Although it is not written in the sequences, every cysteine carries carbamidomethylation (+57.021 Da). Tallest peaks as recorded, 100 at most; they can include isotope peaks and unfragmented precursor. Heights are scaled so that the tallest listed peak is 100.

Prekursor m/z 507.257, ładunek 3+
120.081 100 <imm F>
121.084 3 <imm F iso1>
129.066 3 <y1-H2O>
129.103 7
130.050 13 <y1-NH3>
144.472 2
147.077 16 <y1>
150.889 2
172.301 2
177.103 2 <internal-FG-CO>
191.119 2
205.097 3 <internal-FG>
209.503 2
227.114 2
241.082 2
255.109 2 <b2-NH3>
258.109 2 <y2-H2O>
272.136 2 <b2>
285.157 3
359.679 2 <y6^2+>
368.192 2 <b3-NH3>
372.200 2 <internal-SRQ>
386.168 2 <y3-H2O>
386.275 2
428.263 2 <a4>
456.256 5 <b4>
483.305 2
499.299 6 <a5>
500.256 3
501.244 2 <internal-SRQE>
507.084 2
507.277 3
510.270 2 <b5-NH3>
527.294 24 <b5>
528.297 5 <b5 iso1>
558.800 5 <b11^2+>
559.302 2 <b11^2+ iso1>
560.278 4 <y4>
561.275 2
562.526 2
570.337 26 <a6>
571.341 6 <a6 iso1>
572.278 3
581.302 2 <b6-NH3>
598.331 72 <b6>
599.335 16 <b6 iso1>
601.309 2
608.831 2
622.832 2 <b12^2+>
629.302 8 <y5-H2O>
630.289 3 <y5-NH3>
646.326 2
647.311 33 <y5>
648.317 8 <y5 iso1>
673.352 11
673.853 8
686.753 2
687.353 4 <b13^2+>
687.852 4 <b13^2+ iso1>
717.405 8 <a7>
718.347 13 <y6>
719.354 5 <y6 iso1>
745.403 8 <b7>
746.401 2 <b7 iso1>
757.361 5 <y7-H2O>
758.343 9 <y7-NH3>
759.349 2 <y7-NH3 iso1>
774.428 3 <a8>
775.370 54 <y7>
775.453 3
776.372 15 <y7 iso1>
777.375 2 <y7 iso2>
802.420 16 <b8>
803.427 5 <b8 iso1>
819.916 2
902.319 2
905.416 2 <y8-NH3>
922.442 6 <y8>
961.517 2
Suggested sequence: DRLAAAFGASRQEQ, very strong, 99%
Elemental formula: C63H102N22O22 | Calculated mass: 1518.7539 Da | Matched intensity: 88% | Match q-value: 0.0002

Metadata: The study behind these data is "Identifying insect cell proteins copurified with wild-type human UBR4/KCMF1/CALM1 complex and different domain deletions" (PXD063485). Origin (species): Trichoplusia ni. The digest was prepared with Asp-N. Data were collected with HCD fragmentation on Orbitrap Exploris 480.